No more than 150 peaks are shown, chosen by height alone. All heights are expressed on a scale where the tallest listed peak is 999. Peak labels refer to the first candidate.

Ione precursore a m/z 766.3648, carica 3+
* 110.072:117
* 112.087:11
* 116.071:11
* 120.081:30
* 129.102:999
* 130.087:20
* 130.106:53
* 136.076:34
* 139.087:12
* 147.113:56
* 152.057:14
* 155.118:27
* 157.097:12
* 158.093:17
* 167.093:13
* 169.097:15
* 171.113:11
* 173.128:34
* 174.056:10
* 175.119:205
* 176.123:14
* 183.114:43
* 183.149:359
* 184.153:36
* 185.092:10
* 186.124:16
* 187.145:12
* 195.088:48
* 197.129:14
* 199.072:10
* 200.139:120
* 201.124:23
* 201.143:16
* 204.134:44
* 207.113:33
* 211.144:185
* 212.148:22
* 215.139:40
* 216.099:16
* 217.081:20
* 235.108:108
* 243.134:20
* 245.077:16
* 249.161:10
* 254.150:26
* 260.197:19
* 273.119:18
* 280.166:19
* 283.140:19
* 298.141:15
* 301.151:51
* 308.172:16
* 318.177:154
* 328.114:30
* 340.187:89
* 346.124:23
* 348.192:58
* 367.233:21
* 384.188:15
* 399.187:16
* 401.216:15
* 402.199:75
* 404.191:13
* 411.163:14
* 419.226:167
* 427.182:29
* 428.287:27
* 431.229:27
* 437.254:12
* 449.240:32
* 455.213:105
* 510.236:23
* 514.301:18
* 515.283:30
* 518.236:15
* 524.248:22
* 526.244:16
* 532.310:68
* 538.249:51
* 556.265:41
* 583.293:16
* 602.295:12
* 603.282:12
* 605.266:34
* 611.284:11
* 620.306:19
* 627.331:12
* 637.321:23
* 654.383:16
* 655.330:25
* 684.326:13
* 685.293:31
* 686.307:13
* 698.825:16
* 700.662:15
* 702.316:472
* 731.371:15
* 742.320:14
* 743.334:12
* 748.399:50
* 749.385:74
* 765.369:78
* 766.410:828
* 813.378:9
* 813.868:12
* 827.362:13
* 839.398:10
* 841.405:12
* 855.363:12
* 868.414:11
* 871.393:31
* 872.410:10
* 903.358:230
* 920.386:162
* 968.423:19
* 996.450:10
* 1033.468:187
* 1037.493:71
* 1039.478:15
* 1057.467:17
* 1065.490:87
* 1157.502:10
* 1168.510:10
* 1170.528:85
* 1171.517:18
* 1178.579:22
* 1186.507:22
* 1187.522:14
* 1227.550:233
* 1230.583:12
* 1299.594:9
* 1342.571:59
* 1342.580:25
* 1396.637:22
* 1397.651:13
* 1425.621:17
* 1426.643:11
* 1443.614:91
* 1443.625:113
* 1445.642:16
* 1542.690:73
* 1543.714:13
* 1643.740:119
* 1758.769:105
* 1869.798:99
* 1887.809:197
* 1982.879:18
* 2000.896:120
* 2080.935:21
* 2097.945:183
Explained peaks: [(175.119, "y1 +R"), (404.191, "y3 +ND"), (518.236, "y4 +N"), (605.266, "y5 +S"), (702.316, "y6 +P"), (920.386, "y7 +W(+31.99)"), (1033.468, "y8 +L"), (1170.528, "y9 +H"), (1227.550, "y10 +G"), (1342.580, "y11 +D"), (1443.625, "y12 +T"), (1542.690, "y13 +V"), (1643.740, "y14 +T"), (1758.769, "y15 +D"), (1887.809, "y16 +E"), (2000.896, "y17 +L"), (2097.945, "y18 +P"), (200.139, "b2 +AK"), (158.093, "y1-NH3"), (273.119, "y2-NH3"), (685.293, "y6-NH3"), (903.358, "y7-NH3"), (1425.621, "y12-H2O"), (813.868, "y14-NH3++"), (1869.798, "y16-H2O"), (1982.879, "y17-H2O"), (2080.935, "y18-NH3"), (183.114, "b2-NH3"), (280.166, "b3-NH3"), (197.129, "b4-NH3++"), (637.321, "b6-NH3"), (419.226, "b8-NH3++"), (157.097, "internal-PS-CO"), (167.093, "internal-GH-CO"), (173.128, "internal-TV-CO"), (183.149, "internal-PL-CO"), (185.092, "internal-PS"), (195.088, "internal-GH"), (199.072, "internal-DT-H2O"), (201.124, "internal-TV"), (211.144, "internal-PL"), (215.139, "internal-LE-CO"), (217.081, "internal-DT"), (243.134, "internal-LE"), (245.077, "internal-ED"), (308.172, "internal-GHL"), (328.114, "internal-EDT-H2O"), (340.187, "internal-PLE"), (346.124, "internal-EDT"), (411.163, "internal-TDGH"), (455.213, "internal-PLED"), (526.244, "internal-GHLW(+31.99)"), (556.265, "internal-PLEDT"), (655.330, "internal-PLEDTV"), (110.072, "H immonium"), (112.087, "R-NH3 immonium"), (176.123, "y1 iso1"), (184.153, "internal-PL-CO iso1"), (201.143, "b2 iso1"), (212.148, "internal-PL iso1")]
Proposed peptide: AKPLEDTVTDGHLW(+31.99)PSNNDR
Confidence: 0.90
Mods: dioxidation on W14
Calculated mass: 2296.0720 Da
Share of listed intensity explained: 52%
Backbone bonds with an ion: 17 of 19
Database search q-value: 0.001
Stretches of unproven order: A1-K2, N18-D19

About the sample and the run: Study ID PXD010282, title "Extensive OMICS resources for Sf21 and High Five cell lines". Species listed for the study: Spodoptera frugiperda and Trichoplusia ni. Experimental condition: strain: Sf21; material: cells; extract: tryptic peptides, high pH reversed-phase prefractionated; method: MaxQuant Andromeda peak list, HCD FTMS. Proteolysis: trypsin. The software merged each recognised isotope cluster into one peak at charge 1.